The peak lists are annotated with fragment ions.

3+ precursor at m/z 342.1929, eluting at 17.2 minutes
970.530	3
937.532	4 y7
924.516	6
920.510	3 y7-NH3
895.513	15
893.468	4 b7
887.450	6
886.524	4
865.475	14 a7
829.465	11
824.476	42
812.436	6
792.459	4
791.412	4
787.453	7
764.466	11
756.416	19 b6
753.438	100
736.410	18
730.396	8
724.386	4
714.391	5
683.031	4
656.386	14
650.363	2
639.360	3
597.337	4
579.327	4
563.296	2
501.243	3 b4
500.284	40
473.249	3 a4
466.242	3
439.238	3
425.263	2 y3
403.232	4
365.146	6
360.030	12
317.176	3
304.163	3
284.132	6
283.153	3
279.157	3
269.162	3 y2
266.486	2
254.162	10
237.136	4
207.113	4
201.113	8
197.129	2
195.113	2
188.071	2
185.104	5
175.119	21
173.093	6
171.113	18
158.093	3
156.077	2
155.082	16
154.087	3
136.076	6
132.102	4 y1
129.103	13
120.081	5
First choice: SQREVRHI, probability 90%
Modifications: none
Share of listed intensity explained: 11%
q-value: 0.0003
Organism: Homo sapiens
Order taken from the database: Q2-E4

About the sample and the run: Origin (species): Homo sapiens. Sample conditions: material: lung tumor tissue; clinical group: non-small cell lung carcinoma; extract: MHC class I immunoprecipitation (W6/32), eluted peptides. The spectra come from peptides that were not subjected to protease digestion. The spectra were recorded on orbitrap.